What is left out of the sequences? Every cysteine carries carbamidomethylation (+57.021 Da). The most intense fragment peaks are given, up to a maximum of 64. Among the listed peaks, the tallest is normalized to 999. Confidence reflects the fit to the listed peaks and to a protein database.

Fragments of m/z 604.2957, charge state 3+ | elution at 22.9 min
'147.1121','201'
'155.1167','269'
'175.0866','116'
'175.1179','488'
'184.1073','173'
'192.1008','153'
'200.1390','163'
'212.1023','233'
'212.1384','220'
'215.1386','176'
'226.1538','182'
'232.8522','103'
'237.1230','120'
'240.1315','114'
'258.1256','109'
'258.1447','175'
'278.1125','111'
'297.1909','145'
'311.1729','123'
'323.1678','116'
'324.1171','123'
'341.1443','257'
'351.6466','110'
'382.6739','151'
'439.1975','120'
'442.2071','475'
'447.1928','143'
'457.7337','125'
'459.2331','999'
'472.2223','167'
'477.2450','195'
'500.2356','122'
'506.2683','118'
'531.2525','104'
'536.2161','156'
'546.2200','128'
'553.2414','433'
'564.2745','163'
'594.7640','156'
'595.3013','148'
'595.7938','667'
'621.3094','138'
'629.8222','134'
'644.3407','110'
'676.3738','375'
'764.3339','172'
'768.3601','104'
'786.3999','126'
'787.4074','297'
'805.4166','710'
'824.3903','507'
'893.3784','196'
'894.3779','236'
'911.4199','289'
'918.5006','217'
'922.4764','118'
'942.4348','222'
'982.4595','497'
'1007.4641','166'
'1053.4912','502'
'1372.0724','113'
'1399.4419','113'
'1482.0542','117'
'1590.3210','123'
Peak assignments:
y1 147.1121
b2-CH4SO 212.1384
b2-H2O 258.1256
y2-NH3 258.1447
internal PNE 341.1443
b6 2+ 382.6739
b3 439.1975
b7 2+ 447.1928
y3-H2O 459.2331
y3 477.2450
internal EAKW(ox) 531.2525
b4-NH3 536.2161
b4 553.2414
b10-H2O 2+ 594.7640
y10-NH3 2+ 621.3094
y10 2+ 629.8222
y5 676.3738
b6 764.3339
y6-H2O 787.4074
y6 805.4166
b7 893.3784
y7 918.5006
Peptide candidates:
  M(ox)KYNPNEIEAKW(ox)QK (0.75)
Observed mass: 1809.865 Da

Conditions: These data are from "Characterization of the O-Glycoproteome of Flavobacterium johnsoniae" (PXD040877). Source species: Flavobacterium johnsoniae UW101. The sample: strain: UW101; material: soluble fraction; extract: SDS-PAGE gel bands, trypsin digest. The peptides result from digestion with trypsin. Spectrometer: Orbitrap Fusion Lumos.